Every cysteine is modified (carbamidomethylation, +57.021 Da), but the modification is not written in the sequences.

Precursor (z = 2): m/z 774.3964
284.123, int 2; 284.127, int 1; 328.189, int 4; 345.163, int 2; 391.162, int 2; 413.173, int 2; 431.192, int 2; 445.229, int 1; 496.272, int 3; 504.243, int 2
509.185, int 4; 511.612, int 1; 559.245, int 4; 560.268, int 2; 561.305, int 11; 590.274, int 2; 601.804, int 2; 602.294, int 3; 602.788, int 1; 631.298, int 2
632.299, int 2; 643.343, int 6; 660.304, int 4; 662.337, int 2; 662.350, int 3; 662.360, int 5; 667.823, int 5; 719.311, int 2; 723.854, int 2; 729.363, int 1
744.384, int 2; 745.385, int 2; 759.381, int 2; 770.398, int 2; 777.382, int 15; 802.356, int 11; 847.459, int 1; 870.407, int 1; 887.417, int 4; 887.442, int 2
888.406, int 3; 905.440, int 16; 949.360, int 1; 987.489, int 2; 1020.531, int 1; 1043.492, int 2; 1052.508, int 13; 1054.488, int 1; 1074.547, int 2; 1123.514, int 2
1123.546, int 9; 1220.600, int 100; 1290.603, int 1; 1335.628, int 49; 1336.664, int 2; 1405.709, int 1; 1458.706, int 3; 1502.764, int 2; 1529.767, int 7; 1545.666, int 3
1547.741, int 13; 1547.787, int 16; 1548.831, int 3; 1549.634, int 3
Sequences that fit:
#1 VIDPAFQDTPMSVK (secure)
Modified residues: none; Precursor error: +5.2 ppm; Bonds covered: 8 of 13; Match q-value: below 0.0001
Fragment annotation:
561.305 y5
662.350 y6
777.382 y7
905.440 y8
1052.508 y9
1123.546 y10
1220.600 y11
1335.628 y12
328.189 b3
496.272 b5
643.343 b6
987.489 b9
759.381 y7-H2O
887.417 y8-H2O
888.406 y8-NH3
601.804 y11-H2O++
602.294 y11-NH3++
1547.787 prec
284.123 internal DPA
431.192 internal DPAF
660.304 internal PAFQDT
Likely also present: EFNIQIPDDQAEK [z=2] - b3 391.162, b4 504.243, y5 590.274, b6 745.385, y7 802.356

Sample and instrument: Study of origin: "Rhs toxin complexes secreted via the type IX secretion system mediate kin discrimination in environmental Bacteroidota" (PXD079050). Material from Chryseobacterium nematophagum was analysed. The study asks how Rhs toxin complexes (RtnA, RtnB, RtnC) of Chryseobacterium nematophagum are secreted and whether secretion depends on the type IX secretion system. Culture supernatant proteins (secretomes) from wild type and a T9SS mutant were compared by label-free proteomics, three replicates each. Sample conditions: material: culture supernatant (secreted proteins); genotype: wild type; time: overnight culture; extract: TCA precipitation. Proteolysis was carried out with trypsin. The spectra were recorded on timsTOF HT.